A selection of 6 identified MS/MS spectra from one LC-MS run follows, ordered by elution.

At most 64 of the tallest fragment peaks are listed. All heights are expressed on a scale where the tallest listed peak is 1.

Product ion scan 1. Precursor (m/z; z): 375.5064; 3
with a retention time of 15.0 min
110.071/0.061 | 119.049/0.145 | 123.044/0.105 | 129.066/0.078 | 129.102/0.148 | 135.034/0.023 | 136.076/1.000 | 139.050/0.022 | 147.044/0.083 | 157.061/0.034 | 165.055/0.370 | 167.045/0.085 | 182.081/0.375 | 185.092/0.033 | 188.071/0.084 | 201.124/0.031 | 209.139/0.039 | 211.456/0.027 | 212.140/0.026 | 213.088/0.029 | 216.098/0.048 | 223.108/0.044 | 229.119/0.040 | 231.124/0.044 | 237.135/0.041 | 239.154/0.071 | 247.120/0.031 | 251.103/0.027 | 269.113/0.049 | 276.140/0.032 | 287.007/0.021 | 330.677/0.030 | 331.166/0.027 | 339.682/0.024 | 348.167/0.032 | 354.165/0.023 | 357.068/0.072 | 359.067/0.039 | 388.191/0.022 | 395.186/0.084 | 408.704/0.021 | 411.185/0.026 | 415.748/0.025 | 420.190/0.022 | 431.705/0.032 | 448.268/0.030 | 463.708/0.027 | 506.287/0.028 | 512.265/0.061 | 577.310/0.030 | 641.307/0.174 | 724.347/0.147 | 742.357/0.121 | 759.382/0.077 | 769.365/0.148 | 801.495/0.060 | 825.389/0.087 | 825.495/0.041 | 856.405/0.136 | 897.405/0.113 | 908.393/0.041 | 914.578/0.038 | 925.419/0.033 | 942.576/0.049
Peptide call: M[Oxidation]KHVETNSY (prob. 0.99)
Modifications: oxidation on M1; Explained intensity: 51%; Bond coverage: 6 of 8; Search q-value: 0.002; Organism: Homo sapiens
Assignments:
110.071/0.061 H immonium | 119.049/0.145 ? | 123.044/0.105 ? | 129.066/0.078 ? | 129.102/0.148 ? | 135.034/0.023 ? | 136.076/1.000 Y immonium | 139.050/0.022 ? | 147.044/0.083 ? | 157.061/0.034 ? | 165.055/0.370 ? | 167.045/0.085 ? | 182.081/0.375 y1 | 185.092/0.033 ? | 188.071/0.084 ? | 201.124/0.031 VE-CO internal | 209.139/0.039 HV-CO internal | 211.456/0.027 ? | 212.140/0.026 b2-CH4SO | 213.088/0.029 ? | 216.098/0.048 TN internal | 223.108/0.044 ? | 229.119/0.040 VE internal | 231.124/0.044 ? | 237.135/0.041 HV internal | 239.154/0.071 ? | 247.120/0.031 ? | 251.103/0.027 y2-H2O | 269.113/0.049 y2 | 276.140/0.032 b2 | 287.007/0.021 ? | 330.677/0.030 ? | 331.166/0.027 ? | 339.682/0.024 ? | 348.167/0.032 ? | 354.165/0.023 ? | 357.068/0.072 ? | 359.067/0.039 ? | 388.191/0.022 ? | 395.186/0.084 b3-H2O | 408.704/0.021 ? | 411.185/0.026 ? | 415.748/0.025 ? | 420.190/0.022 b7-NH3++ | 431.705/0.032 ? | 448.268/0.030 b4-CH4SO | 463.708/0.027 b8-NH3++ | 506.287/0.028 ? | 512.265/0.061 b4 | 577.310/0.030 b5-CH4SO | 641.307/0.174 b5 | 724.347/0.147 b6-H2O | 742.357/0.121 b6 | 759.382/0.077 ? | 769.365/0.148 ? | 801.495/0.060 ? | 825.389/0.087 ? | 825.495/0.041 ? | 856.405/0.136 b7 | 897.405/0.113 ? | 908.393/0.041 ? | 914.578/0.038 ? | 925.419/0.033 b8-H2O | 942.576/0.049 ?

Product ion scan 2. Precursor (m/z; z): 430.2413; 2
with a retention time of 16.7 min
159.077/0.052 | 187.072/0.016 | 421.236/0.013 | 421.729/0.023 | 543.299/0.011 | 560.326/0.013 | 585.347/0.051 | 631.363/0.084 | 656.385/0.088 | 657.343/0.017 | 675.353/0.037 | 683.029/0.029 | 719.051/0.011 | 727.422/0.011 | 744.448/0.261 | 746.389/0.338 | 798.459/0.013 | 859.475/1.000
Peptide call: DAASRRAL (prob. 0.90)
Modifications: none; Explained intensity: 74%; Bond coverage: 3 of 7; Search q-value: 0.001; Organism: Homo sapiens
Assignments:
159.077/0.052 a2 | 187.072/0.016 b2 | 421.236/0.013 prec-H2O++ | 421.729/0.023 prec-NH3++ | 543.299/0.011 ? | 560.326/0.013 ? | 585.347/0.051 y5-NH3 | 631.363/0.084 ? | 656.385/0.088 y6-NH3 | 657.343/0.017 b6 | 675.353/0.037 ? | 683.029/0.029 ? | 719.051/0.011 ? | 727.422/0.011 y7-NH3 | 744.448/0.261 y7 | 746.389/0.338 ? | 798.459/0.013 ? | 859.475/1.000 prec

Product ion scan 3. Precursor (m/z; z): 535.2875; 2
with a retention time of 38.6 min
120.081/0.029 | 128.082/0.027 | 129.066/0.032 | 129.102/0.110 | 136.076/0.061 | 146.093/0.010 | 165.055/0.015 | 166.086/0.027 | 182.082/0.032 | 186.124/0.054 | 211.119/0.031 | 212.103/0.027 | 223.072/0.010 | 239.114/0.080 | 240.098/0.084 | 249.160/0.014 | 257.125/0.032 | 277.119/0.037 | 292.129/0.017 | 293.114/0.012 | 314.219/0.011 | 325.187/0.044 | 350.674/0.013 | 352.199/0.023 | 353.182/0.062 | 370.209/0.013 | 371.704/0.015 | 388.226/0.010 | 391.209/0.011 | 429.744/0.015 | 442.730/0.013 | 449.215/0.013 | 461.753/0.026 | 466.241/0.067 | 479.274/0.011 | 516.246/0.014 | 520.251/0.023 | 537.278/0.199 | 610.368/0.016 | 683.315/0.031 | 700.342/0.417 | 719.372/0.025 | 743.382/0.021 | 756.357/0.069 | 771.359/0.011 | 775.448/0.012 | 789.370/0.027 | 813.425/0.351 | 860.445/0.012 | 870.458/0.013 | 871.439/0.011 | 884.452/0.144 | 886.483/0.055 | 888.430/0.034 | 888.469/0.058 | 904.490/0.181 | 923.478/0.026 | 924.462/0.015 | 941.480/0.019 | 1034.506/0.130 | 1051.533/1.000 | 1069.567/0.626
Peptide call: GKKGKEFEF (prob. 0.90)
Modifications: none; Explained intensity: 28%; Bond coverage: 4 of 8; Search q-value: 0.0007; Organism: Homo sapiens
Assignments:
120.081/0.029 F immonium | 128.082/0.027 ? | 129.066/0.032 ? | 129.102/0.110 ? | 136.076/0.061 ? | 146.093/0.010 ? | 165.055/0.015 ? | 166.086/0.027 y1 | 182.082/0.032 ? | 186.124/0.054 b2 | 211.119/0.031 ? | 212.103/0.027 ? | 223.072/0.010 ? | 239.114/0.080 ? | 240.098/0.084 ? | 249.160/0.014 ? | 257.125/0.032 ? | 277.119/0.037 y2-H2O | 292.129/0.017 ? | 293.114/0.012 ? | 314.219/0.011 b3 | 325.187/0.044 ? | 350.674/0.013 ? | 352.199/0.023 ? | 353.182/0.062 ? | 370.209/0.013 ? | 371.704/0.015 ? | 388.226/0.010 b7++ | 391.209/0.011 ? | 429.744/0.015 ? | 442.730/0.013 y7++ | 449.215/0.013 ? | 461.753/0.026 ? | 466.241/0.067 ? | 479.274/0.011 ? | 516.246/0.014 ? | 520.251/0.023 ? | 537.278/0.199 ? | 610.368/0.016 b6-H2O | 683.315/0.031 ? | 700.342/0.417 ? | 719.372/0.025 ? | 743.382/0.021 ? | 756.357/0.069 y6 | 771.359/0.011 ? | 775.448/0.012 b7 | 789.370/0.027 ? | 813.425/0.351 ? | 860.445/0.012 ? | 870.458/0.013 ? | 871.439/0.011 ? | 884.452/0.144 y7 | 886.483/0.055 b8-H2O | 888.430/0.034 ? | 888.469/0.058 ? | 904.490/0.181 b8 | 923.478/0.026 ? | 924.462/0.015 ? | 941.480/0.019 ? | 1034.506/0.130 ? | 1051.533/1.000 ? | 1069.567/0.626 prec
Likely co-fragmented peptide: QQIYARQY, 2+, precursor 535.28. Ions: y1 182.08, b2 257.13, b3 370.21, y3 466.24, y4 537.28, y5 700.34, y6 813.43, b7 888.47, y7 941.48

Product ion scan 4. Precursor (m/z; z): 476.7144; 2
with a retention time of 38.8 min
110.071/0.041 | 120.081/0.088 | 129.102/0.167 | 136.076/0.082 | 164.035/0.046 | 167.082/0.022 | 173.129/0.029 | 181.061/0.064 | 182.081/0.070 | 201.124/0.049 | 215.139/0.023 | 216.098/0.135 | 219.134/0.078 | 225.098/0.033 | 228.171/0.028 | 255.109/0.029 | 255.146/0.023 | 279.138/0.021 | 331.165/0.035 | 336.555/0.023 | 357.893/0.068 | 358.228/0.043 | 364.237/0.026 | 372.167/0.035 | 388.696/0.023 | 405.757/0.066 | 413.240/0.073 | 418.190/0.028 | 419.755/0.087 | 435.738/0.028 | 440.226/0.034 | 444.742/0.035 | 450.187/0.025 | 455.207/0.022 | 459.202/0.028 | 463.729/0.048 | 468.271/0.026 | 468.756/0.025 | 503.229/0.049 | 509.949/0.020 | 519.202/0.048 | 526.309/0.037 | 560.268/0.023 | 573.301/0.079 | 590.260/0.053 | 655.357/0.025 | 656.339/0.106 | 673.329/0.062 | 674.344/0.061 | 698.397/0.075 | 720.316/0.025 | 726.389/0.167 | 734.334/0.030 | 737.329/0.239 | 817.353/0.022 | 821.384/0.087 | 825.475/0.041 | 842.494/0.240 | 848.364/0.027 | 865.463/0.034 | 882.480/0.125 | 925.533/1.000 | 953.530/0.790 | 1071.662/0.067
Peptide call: SQFSHM[Oxidation]SL (prob. 0.90)
Modifications: oxidation on M6; Explained intensity: 15%; Bond coverage: 4 of 7; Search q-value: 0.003; Organism: Homo sapiens
Assignments:
110.071/0.041 H immonium | 120.081/0.088 F immonium | 129.102/0.167 ? | 136.076/0.082 ? | 164.035/0.046 ? | 167.082/0.022 ? | 173.129/0.029 ? | 181.061/0.064 ? | 182.081/0.070 ? | 201.124/0.049 y2-H2O | 215.139/0.023 ? | 216.098/0.135 b2 | 219.134/0.078 y2 | 225.098/0.033 ? | 228.171/0.028 ? | 255.109/0.029 ? | 255.146/0.023 ? | 279.138/0.021 ? | 331.165/0.035 ? | 336.555/0.023 ? | 357.893/0.068 ? | 358.228/0.043 ? | 364.237/0.026 ? | 372.167/0.035 ? | 388.696/0.023 ? | 405.757/0.066 ? | 413.240/0.073 ? | 418.190/0.028 ? | 419.755/0.087 ? | 435.738/0.028 ? | 440.226/0.034 ? | 444.742/0.035 ? | 450.187/0.025 ? | 455.207/0.022 ? | 459.202/0.028 ? | 463.729/0.048 ? | 468.271/0.026 ? | 468.756/0.025 ? | 503.229/0.049 y4 | 509.949/0.020 ? | 519.202/0.048 ? | 526.309/0.037 ? | 560.268/0.023 ? | 573.301/0.079 ? | 590.260/0.053 y5 | 655.357/0.025 ? | 656.339/0.106 ? | 673.329/0.062 y6-CH4SO | 674.344/0.061 ? | 698.397/0.075 ? | 720.316/0.025 ? | 726.389/0.167 ? | 734.334/0.030 ? | 737.329/0.239 y6 | 817.353/0.022 ? | 821.384/0.087 ? | 825.475/0.041 ? | 842.494/0.240 ? | 848.364/0.027 y7-NH3 | 865.463/0.034 ? | 882.480/0.125 ? | 925.533/1.000 ? | 953.530/0.790 ? | 1071.662/0.067 ?

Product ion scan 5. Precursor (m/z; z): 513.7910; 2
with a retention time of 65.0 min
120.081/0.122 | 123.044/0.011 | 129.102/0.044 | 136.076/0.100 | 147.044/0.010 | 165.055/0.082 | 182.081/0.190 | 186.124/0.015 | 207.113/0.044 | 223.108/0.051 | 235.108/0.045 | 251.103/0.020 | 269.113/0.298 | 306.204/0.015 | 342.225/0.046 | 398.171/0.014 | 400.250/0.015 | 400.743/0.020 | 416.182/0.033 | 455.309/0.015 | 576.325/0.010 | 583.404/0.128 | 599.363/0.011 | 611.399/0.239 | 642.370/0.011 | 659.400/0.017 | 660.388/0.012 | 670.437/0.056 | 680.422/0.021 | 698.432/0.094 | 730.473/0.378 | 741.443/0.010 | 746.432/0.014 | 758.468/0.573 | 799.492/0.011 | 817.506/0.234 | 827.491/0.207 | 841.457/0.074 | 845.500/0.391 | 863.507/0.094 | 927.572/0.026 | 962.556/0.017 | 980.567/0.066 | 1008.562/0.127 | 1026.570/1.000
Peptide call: GKRIGVFSY (prob. 0.99)
Modifications: none; Explained intensity: 84%; Bond coverage: 6 of 8; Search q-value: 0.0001; Organism: Homo sapiens
Assignments:
120.081/0.122 F immonium | 123.044/0.011 ? | 129.102/0.044 ? | 136.076/0.100 Y immonium | 147.044/0.010 ? | 165.055/0.082 ? | 182.081/0.190 y1 | 186.124/0.015 b2 | 207.113/0.044 FS-CO internal | 223.108/0.051 ? | 235.108/0.045 FS internal | 251.103/0.020 y2-H2O | 269.113/0.298 y2 | 306.204/0.015 b6++ | 342.225/0.046 b3 | 398.171/0.014 y3-H2O | 400.250/0.015 ? | 400.743/0.020 ? | 416.182/0.033 y3 | 455.309/0.015 b4 | 576.325/0.010 ? | 583.404/0.128 a6 | 599.363/0.011 ? | 611.399/0.239 b6 | 642.370/0.011 ? | 659.400/0.017 ? | 660.388/0.012 ? | 670.437/0.056 ? | 680.422/0.021 ? | 698.432/0.094 ? | 730.473/0.378 a7 | 741.443/0.010 b7-NH3 | 746.432/0.014 ? | 758.468/0.573 b7 | 799.492/0.011 ? | 817.506/0.234 a8 | 827.491/0.207 b8-H2O | 841.457/0.074 y7 | 845.500/0.391 b8 | 863.507/0.094 ? | 927.572/0.026 ? | 962.556/0.017 ? | 980.567/0.066 ? | 1008.562/0.127 ? | 1026.570/1.000 prec

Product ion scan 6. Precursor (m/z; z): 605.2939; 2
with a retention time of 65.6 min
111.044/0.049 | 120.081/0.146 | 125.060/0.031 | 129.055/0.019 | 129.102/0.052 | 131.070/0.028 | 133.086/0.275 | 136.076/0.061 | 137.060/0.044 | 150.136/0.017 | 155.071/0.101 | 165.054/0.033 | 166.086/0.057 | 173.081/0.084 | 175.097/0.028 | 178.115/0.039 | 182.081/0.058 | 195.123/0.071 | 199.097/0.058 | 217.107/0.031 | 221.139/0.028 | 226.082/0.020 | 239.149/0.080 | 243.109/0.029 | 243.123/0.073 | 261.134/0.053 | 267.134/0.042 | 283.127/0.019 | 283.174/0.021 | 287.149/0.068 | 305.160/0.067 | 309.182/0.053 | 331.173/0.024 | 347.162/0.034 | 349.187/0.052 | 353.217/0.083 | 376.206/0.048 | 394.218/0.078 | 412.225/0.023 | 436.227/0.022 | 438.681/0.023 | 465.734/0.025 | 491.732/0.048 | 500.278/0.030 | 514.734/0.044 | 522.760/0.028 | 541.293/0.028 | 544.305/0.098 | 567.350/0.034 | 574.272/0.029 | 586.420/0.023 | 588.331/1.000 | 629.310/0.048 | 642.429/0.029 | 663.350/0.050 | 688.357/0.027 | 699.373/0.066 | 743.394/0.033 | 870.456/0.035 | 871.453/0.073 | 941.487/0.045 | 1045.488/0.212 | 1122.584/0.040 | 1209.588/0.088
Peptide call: KQHFFNQNF (prob. 0.90)
Modifications: none; Explained intensity: 14%; Bond coverage: 5 of 8; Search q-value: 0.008; Organism: Homo sapiens
Assignments:
111.044/0.049 ? | 120.081/0.146 F immonium | 125.060/0.031 ? | 129.055/0.019 ? | 129.102/0.052 ? | 131.070/0.028 ? | 133.086/0.275 ? | 136.076/0.061 ? | 137.060/0.044 ? | 150.136/0.017 ? | 155.071/0.101 ? | 165.054/0.033 ? | 166.086/0.057 y1 | 173.081/0.084 ? | 175.097/0.028 ? | 178.115/0.039 ? | 182.081/0.058 ? | 195.123/0.071 ? | 199.097/0.058 ? | 217.107/0.031 ? | 221.139/0.028 ? | 226.082/0.020 ? | 239.149/0.080 b2-H2O | 243.109/0.029 ? | 243.123/0.073 ? | 261.134/0.053 ? | 267.134/0.042 ? | 283.127/0.019 ? | 283.174/0.021 ? | 287.149/0.068 ? | 305.160/0.067 ? | 309.182/0.053 ? | 331.173/0.024 ? | 347.162/0.034 ? | 349.187/0.052 ? | 353.217/0.083 ? | 376.206/0.048 b3-H2O | 394.218/0.078 b3 | 412.225/0.023 ? | 436.227/0.022 ? | 438.681/0.023 ? | 465.734/0.025 b7++ | 491.732/0.048 ? | 500.278/0.030 ? | 514.734/0.044 ? | 522.760/0.028 b8++ | 541.293/0.028 b4 | 544.305/0.098 ? | 567.350/0.034 ? | 574.272/0.029 ? | 586.420/0.023 ? | 588.331/1.000 ? | 629.310/0.048 ? | 642.429/0.029 ? | 663.350/0.050 ? | 688.357/0.027 b5 | 699.373/0.066 ? | 743.394/0.033 ? | 870.456/0.035 ? | 871.453/0.073 ? | 941.487/0.045 ? | 1045.488/0.212 ? | 1122.584/0.040 ? | 1209.588/0.088 prec

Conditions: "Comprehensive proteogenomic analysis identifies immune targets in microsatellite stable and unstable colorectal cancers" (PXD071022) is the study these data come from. The sample comes from Homo sapiens. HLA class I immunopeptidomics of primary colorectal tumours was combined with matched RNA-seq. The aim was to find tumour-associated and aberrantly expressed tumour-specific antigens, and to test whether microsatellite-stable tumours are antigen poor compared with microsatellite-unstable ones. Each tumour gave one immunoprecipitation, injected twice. Recorded for this sample: material: primary tumor tissue (colon); clinical group: colorectal adenocarcinoma; extract: HLA class I peptides (W6/32 immunoprecipitation). Protease digestion: not performed. Mass spectrometer used: Orbitrap Ascend.